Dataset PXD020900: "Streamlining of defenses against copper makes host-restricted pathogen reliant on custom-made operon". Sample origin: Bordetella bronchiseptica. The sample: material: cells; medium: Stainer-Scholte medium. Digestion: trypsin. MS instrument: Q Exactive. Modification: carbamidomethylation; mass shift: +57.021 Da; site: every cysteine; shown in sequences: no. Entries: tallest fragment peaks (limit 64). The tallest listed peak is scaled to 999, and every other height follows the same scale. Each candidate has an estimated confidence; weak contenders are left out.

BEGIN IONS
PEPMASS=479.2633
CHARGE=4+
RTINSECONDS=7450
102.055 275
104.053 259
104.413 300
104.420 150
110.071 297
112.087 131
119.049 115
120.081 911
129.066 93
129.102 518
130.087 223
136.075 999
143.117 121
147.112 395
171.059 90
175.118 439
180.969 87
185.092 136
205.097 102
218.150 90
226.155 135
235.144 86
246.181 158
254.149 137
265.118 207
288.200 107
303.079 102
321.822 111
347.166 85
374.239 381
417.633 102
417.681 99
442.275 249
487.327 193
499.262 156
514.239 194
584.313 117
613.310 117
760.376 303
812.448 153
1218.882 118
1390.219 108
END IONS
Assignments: 129.102 (y1-H2O), 147.112 (y1), 374.239 (y4), 110.071 (immonium H), 102.055 (immonium E), 104.053 (immonium M), 130.087 (y1-NH3), 487.327 (y5), 246.181 (y2), 499.262 (b9^2+), 185.092 (b2), 584.313 (b11^2+)
Matches:
  SPKPHHLEAVAEMIGAVK (0.90)
Modifications: none | Molecular formula: C85H140N24O24S | Monoisotopic mass: 1913.0193 Da | Matched intensity: 34% | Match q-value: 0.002 | From protein: Biotin synthase (bioB, Q7WMQ3) | Residues: 117-134 | Organism: Bordetella bronchiseptica | Observed mass: 1913.024 Da